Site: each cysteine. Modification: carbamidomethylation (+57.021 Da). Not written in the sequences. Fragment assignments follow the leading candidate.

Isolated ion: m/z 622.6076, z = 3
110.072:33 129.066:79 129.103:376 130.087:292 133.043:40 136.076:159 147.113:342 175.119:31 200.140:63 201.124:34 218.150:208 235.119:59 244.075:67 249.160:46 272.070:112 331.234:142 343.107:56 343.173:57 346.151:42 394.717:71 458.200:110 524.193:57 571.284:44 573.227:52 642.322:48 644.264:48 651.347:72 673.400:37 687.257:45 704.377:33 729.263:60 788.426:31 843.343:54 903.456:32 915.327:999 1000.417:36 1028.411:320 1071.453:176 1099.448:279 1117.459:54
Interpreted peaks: y1 = 147.113; y6 = 704.377; b2 = 235.119; b4 = 524.193; b5 = 687.257; y1-H2O = 129.103; y1-NH3 = 130.087; b3-H2O = 346.151; imm(H) = 110.072; imm(C(cam)) = 133.043; imm(Y) = 136.076
Matches:
#1 HPECYVCTDCGINLK (confidence 0.90)
Monoisotopic mass: 1864.7906 Da
Explained intensity: 30%
Bonds covered: 5 of 14
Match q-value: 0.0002
From protein: PDZ and LIM domain protein 1 (Pdlim1, O70400)
Protein positions: 278-292

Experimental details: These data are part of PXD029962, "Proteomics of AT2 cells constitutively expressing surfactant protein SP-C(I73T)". The sample was taken from Mus musculus. Conditions of this sample: strain: C57BL/6J; material: isolated lung alveolar type 2 cells; genotype: Sftpc I73T knock-in (I73T/CreERT). Digestion was done with trypsin. For these measurements the instrument was Q Exactive HF and fragmentation was done by HCD.